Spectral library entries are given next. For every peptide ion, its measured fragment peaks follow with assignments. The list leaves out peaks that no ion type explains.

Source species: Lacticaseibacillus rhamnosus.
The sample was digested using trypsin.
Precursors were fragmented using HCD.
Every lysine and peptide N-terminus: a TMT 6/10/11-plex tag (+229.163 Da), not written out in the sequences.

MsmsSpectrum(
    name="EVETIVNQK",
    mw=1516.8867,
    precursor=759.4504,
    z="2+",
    peaks={230.170: (999, "cleaved tag"), 331.218: (241, "a1"), 359.213: (688, "b1"), 376.276: (424, "y1"), 430.286: (125, "a2"), 458.282: (369, "b2"), 504.334: (297, "y2"), 559.328: (85, "a3"), 587.324: (472, "b3"), 601.352: (57, "y3-NH3"), 618.376: (617, "y3"), 660.375: (61, "a4"), 670.361: (61, "b4-H2O"), 688.372: (587, "b4"), 717.446: (506, "y4"), 750.446: (298, "p-H2O++"), 750.939: (693, "p-NH3++"), 773.459: (113, "a5"), 783.445: (134, "b5-H2O"), 801.456: (426, "b5"), 830.529: (219, "y5"), 900.523: (506, "b6"), 931.577: (410, "y6"), 1014.566: (202, "b7"), 1042.608: (35, "y7-H2O"), 1060.619: (386, "y7"), 1114.629: (39, "a8"), 1142.634: (146, "b8"), 1159.690: (353, "y8")}
)
Reliability: high

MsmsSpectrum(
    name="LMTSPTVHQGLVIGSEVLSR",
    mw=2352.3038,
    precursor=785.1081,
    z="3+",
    peaks={110.071: (999, "immonium H"), 175.118: (131, "y1"), 266.125: (125, "HQ internal"), 548.808: (140, "b8++"), 549.307: (144, "b8++ isotope"), 612.836: (265, "b9++"), 641.344: (418, "b10++"), 662.378: (332, "b4"), 690.378: (87, "y6"), 697.888: (247, "b11++"), 698.391: (276, "b11++ isotope"), 747.402: (414, "y7"), 779.436: (136, "p-NH3+++"), 842.467: (118, "b6-H2O"), 860.479: (815, "b6"), 931.552: (154, "a7"), 959.548: (871, "b7"), 1072.637: (124, "y10"), 1129.661: (716, "y11"), 1240.707: (92, "y12-NH3"), 1257.717: (264, "y12"), 1394.772: (119, "b11")}
)
Reliability: high